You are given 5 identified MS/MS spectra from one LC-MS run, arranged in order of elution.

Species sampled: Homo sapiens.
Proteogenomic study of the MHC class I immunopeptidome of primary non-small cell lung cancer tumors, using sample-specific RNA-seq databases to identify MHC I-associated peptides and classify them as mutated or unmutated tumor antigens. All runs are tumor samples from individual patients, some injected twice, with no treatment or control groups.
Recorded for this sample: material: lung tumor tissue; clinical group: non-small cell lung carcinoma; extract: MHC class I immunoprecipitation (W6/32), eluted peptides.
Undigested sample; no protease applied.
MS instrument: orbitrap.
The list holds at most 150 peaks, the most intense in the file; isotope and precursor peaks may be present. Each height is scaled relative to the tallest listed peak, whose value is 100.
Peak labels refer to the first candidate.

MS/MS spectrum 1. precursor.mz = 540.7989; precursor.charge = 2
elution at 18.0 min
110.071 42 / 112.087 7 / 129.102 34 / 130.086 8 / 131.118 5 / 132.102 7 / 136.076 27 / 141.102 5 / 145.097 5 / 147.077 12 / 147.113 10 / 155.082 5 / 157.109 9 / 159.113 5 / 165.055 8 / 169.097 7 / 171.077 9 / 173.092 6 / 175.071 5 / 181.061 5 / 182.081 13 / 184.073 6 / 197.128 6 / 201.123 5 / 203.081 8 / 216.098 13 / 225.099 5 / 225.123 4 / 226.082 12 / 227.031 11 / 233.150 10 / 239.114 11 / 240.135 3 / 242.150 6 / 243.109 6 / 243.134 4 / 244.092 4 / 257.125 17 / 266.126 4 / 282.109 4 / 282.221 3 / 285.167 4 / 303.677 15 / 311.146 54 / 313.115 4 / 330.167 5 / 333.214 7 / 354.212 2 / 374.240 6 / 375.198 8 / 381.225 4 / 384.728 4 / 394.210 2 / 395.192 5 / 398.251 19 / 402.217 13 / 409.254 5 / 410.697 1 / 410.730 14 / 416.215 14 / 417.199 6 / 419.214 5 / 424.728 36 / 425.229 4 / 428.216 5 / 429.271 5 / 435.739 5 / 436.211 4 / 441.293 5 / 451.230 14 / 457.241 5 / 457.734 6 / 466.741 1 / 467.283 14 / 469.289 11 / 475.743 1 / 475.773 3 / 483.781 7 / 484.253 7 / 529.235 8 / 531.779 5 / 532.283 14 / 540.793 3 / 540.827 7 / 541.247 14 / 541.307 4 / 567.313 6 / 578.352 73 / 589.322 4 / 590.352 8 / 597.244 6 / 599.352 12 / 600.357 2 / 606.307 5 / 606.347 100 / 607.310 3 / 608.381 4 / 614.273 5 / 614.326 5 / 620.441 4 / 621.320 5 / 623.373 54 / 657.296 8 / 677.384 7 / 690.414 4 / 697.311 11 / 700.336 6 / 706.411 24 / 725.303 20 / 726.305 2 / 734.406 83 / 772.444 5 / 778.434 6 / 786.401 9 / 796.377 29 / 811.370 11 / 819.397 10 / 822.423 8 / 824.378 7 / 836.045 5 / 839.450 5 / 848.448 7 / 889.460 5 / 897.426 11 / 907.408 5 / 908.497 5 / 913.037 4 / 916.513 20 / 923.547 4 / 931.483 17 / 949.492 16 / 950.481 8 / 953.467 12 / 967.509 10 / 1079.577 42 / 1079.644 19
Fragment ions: 606.347 b5+, 734.406 b6+, 578.352 a5+, 110.071 Imm-H, 424.728 b7++, 706.411 a6+, 398.251 b3+, 931.483 b8-H2O+, 949.492 b8+, 303.677 b5++, 532.283 precursor-NH3++, 416.215 b7-NH3++, 469.289 b4+, 967.509 y8+, 233.150 y2+, 822.423 y7-NH3+, 950.481 y8-NH3+, 112.087 Imm-R-NH3, 848.448 b7+, 484.253 y8++, 132.102 y1+, 242.150 b2+, 441.293 a4+, 839.450 y7+, 330.167 y3-NH3+, 457.241 y4-H2O+, 381.225 b3-NH3+, 589.322 b5-NH3+, 425.229 b7++ isotope, 225.123 b2-NH3+, 475.743 y8-NH3++, 466.741 b8-NH3++
First choice: IQRAHQNTL
Assignment confidence: 99%
Mass error: -0.3 ppm
Share of listed intensity explained: 38%
Order not shown by the fragments: none

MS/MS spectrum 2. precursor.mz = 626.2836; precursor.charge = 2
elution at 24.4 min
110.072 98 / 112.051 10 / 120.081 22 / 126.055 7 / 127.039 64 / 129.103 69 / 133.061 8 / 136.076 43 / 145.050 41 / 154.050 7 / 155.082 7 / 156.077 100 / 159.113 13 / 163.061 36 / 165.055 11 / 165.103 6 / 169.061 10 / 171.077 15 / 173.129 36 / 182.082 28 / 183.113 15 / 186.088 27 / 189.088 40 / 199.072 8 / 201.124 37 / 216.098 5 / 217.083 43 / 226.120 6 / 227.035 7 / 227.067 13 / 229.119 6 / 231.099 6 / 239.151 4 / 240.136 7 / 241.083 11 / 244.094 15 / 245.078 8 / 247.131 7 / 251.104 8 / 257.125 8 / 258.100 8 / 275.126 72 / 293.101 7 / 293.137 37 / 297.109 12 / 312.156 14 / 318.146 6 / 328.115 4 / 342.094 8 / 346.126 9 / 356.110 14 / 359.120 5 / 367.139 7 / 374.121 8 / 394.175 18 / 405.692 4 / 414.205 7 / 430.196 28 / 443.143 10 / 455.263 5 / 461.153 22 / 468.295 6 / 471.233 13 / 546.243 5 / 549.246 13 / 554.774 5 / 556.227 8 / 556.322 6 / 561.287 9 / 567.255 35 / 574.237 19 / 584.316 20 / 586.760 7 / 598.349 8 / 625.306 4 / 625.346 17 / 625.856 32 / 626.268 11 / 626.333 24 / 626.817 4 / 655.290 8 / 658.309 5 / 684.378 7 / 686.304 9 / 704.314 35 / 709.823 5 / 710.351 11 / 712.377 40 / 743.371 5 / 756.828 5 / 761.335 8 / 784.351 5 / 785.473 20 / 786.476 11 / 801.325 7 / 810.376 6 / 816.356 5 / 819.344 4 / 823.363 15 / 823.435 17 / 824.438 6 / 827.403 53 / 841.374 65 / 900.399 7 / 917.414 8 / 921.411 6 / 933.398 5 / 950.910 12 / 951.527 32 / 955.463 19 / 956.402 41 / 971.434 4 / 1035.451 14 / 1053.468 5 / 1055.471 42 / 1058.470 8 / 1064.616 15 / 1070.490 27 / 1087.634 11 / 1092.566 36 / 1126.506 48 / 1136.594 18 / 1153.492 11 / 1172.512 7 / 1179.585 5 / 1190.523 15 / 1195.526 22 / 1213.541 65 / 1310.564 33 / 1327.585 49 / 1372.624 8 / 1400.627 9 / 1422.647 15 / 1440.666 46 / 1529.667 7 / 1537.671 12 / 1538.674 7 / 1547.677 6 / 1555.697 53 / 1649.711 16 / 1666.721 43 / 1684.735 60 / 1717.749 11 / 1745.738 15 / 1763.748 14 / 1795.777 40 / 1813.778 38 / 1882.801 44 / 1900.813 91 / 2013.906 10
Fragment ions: 827.403 b7+, 136.076 Imm-Y, 712.377 b6+, 182.082 y1+, 1070.490 b9+, 584.316 b5+, 955.463 b8+, 1035.451 y8-NH3+, 471.233 b4+, 297.109 y2+, 684.378 a6+, 414.205 b7++, 810.376 b7-NH3+, 556.322 a5+, 1053.468 b9-NH3+, 405.692 b7-NH3++
First choice: AQRDLQDQDY
Assignment confidence: 90%
Mass error: -0.1 ppm
Share of listed intensity explained: 10%
Order not shown by the fragments: A1-D4

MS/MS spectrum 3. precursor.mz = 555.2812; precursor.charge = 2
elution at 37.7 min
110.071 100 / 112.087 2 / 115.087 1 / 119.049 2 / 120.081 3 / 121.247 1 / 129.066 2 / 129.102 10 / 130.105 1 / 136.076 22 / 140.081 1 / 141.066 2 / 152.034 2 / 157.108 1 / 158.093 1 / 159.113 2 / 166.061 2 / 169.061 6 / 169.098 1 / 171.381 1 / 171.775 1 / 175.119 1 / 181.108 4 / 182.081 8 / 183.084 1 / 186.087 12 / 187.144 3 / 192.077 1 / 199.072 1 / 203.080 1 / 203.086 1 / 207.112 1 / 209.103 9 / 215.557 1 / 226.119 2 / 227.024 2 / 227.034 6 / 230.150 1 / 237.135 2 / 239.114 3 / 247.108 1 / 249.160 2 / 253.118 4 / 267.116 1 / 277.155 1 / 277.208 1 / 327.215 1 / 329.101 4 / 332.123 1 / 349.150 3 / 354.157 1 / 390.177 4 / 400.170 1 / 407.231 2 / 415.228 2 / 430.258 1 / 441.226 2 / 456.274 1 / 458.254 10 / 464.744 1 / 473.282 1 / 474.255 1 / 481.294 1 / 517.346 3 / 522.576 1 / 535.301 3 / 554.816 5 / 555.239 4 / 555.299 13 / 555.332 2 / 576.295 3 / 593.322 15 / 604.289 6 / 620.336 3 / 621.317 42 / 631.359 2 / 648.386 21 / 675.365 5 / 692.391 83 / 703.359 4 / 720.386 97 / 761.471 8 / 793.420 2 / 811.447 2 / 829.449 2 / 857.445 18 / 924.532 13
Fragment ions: 110.071 Imm-H, 720.386 b6+, 692.391 a6+, 621.317 b5+, 136.076 Imm-Y, 857.445 b7+, 593.322 a5+, 458.254 b4+, 209.103 int. HA, 182.081 y1+, 604.289 b5-NH3+, 181.108 int. HA-CO, 253.118 y2+, 390.177 y3+, 703.359 b6-NH3+, 829.449 a7+, 441.226 b4-NH3+, 237.135 int. VH, 112.087 Imm-R-NH3, 464.744 b8++, 430.258 a4+, 327.215 b3+, 203.086 int. AM, 183.084 y1+ isotope
First choice: RVAMYVHAY
Assignment confidence: 99%
Mass error: -0.8 ppm
Share of listed intensity explained: 70%
Order not shown by the fragments: R1-A3

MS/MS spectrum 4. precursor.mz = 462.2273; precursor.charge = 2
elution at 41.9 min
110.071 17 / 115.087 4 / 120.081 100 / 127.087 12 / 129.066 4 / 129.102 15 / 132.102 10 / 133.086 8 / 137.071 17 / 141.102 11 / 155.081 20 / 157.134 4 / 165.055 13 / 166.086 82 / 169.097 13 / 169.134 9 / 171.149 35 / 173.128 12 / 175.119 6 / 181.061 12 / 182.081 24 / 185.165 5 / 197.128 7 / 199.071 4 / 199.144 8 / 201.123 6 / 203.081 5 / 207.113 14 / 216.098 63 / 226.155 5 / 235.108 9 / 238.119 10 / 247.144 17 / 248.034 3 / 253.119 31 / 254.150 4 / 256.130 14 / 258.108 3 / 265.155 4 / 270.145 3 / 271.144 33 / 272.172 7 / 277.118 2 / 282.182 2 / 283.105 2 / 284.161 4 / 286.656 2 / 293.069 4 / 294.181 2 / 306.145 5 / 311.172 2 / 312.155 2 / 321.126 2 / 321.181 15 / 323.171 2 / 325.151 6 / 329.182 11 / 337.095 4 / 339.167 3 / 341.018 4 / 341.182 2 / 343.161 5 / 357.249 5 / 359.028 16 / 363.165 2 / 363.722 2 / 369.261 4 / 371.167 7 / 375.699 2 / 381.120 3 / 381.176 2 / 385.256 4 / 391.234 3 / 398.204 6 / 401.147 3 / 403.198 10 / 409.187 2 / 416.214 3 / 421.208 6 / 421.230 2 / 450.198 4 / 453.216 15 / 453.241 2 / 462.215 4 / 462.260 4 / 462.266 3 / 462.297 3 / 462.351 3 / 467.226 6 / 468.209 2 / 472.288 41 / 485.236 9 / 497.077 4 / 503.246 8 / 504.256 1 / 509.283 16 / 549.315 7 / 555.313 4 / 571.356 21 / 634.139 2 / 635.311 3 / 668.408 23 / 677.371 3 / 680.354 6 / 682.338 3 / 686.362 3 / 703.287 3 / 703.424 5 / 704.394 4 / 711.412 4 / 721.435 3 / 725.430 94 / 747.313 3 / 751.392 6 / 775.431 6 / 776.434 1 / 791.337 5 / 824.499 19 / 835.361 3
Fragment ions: 120.081 Imm-F, 166.086 y1+, 216.098 b2+, 253.119 y2+, 256.130 int. SPA, 329.182 b3+, 238.119 int. SPA-H2O, 403.198 y4-H2O+, 235.108 y2-H2O+, 485.236 b5-H2O+, 503.246 b5+, 421.208 y4+, 398.204 b4-H2O+, 343.161 int. SSPA, 306.145 y3-H2O+, 199.071 b2-NH3+, 416.214 b4+, 311.172 b3-H2O+, 312.155 b3-NH3+
First choice: SQISSPASF
Assignment confidence: 99%
Mass error: +0.5 ppm
Share of listed intensity explained: 32%
Order not shown by the fragments: S1-Q2, P6-A7

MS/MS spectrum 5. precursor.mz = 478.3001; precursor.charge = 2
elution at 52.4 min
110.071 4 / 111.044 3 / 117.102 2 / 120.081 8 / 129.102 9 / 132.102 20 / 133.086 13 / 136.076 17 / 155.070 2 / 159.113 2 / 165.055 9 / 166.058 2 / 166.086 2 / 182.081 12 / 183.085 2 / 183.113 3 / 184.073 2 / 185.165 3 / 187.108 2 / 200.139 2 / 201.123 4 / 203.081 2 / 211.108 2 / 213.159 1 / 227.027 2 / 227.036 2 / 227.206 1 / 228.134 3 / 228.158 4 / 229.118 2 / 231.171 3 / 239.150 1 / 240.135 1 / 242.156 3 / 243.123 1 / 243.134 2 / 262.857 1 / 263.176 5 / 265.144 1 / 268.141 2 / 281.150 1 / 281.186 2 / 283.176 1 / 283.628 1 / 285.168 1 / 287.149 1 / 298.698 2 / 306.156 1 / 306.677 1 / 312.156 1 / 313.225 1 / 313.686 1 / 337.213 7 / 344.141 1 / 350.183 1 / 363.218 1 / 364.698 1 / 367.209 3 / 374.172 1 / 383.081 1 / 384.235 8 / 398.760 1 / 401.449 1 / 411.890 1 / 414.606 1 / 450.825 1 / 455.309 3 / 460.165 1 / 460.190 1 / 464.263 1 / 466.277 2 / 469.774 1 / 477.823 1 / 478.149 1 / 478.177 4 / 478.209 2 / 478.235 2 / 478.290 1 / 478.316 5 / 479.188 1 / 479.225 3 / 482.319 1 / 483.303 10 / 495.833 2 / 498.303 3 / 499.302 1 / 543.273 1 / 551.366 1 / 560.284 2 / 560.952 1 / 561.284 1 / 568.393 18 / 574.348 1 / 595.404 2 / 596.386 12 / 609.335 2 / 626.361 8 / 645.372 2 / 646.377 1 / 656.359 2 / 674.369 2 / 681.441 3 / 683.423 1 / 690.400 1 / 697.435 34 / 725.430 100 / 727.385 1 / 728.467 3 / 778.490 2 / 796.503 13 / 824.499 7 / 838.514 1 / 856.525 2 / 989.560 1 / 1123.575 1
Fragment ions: 725.430 b6+, 697.435 a6+, 132.102 y1+, 568.393 a5+, 796.503 a7+, 596.386 b5+, 483.303 b4+, 384.235 b3+, 824.499 b7+, 201.123 int. EV-CO, 455.309 a4+, 498.303 int. RVIE, 231.171 y2+, 728.467 y6+, 367.209 b3-NH3+, 242.156 b4++, 228.134 b2+, 856.525 y7+, 211.108 b2-NH3+, 466.277 b4-NH3+, 229.118 int. EV, 298.698 b5++, 200.139 a2+, 243.134 int. IE, 838.514 y7-H2O+, 213.159 y2-H2O+, 363.218 b6++, 285.168 int. QR, 499.302 int. RVIE isotope
First choice: VQRVIEVL
Assignment confidence: 99%
Mass error: -0.6 ppm
Share of listed intensity explained: 56%
Order not shown by the fragments: none